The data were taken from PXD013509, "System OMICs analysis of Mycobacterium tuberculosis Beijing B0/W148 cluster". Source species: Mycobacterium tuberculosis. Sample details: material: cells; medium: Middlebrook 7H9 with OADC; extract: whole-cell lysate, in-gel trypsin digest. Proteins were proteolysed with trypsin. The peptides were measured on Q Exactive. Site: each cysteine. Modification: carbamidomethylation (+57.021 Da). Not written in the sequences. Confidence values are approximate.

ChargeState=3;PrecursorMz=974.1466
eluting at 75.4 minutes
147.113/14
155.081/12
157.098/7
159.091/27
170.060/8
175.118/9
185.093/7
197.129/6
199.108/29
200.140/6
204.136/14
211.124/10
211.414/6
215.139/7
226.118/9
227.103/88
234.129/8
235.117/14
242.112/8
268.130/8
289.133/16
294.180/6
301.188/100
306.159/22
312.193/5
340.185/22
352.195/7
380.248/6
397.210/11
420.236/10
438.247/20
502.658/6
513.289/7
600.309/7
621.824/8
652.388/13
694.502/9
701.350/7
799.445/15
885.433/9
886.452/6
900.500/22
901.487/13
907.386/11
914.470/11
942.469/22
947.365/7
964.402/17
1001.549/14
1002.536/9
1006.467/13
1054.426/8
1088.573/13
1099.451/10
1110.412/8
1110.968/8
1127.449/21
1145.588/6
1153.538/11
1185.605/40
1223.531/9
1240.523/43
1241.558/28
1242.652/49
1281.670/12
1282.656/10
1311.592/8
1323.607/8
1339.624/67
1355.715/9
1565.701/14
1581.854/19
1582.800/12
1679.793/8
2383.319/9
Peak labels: 147.113 = y1; 204.136 = y2; 301.188 = y3; 438.247 = y4; 652.388 = y6; 799.445 = y7; 900.500 = y8; 1001.549 = y9; 1088.573 = y10; 1185.605 = y11; 1242.652 = y12; 621.824 = y12 2+; 1355.715 = y13; 1581.854 = y15; 964.402 = b7; 1127.449 = b8; 1240.523 = b9; 1339.624 = b10; 1565.701 = b12; 420.236 = y4-H2O; 947.365 = b7-NH3; 1110.412 = b8-NH3; 1223.531 = b9-NH3; 306.159 = a2; 155.081 = internal GP; 157.098 = internal PS-CO; 185.093 = internal PS; 197.129 = internal VP; 199.108 = internal PE-CO; 215.139 = internal TL; 227.103 = internal PE; 242.112 = internal GPS; 340.185 = internal PEI; 397.210 = internal PEIG; 159.091 = imm W
ID: WFDTNYHYLVPEIGPSTTFTLHPGK
P(correct): 99%
Other contenders: n/a
Modifications: none
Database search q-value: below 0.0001
Order not shown by the fragments: W1-H7, P11-E12, T20-L21